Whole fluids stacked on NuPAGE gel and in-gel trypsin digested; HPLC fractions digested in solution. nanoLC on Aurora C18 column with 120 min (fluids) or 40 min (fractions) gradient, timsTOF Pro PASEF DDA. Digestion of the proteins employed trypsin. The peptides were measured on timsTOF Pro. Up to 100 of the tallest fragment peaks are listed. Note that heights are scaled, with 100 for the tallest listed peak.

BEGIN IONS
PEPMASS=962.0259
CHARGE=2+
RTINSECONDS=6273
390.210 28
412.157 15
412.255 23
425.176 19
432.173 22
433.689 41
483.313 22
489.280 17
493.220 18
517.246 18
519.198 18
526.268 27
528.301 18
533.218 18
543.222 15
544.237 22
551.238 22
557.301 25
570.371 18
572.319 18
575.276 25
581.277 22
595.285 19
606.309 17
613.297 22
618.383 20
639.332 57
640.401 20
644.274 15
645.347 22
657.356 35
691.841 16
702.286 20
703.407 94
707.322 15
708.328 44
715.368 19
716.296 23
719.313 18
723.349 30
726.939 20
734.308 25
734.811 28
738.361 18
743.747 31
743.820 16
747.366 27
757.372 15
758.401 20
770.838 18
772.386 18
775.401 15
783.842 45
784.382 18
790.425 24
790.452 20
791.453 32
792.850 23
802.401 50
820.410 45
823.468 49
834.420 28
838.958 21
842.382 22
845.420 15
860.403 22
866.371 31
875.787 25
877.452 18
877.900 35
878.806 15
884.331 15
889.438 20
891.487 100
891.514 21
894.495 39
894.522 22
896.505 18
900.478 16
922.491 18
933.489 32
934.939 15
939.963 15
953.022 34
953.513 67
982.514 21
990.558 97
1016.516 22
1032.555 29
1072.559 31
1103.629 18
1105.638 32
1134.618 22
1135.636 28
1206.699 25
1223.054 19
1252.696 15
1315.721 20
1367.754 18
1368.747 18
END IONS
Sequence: VDLLDTYIVTSITVTNR
Confidence: 0.98
Mods: none | Elemental formula: C85H143N21O29 | Monoisotopic mass: 1922.0361 Da | Mass error: +0.6 ppm | Observed mass: 1922.037 Da | Residues whose order the peaks leave open: V1-D5, I12-T13, T15-R17
Identified fragments: 891.49 y8, 990.56 y9, 703.41 y6, 953.51 parent-NH3++, 639.33 b6-H2O, 802.40 b7-H2O, 820.41 b7, 657.36 b6, 953.02 parent-H2O++, 933.49 b8, 1032.56 b9, 390.21 y3, 790.45 y7, 1315.72 b12-H2O, 572.32 y5-H2O, 1367.75 y12, 1368.75 y12 M+1, 1103.63 y10, 489.28 y4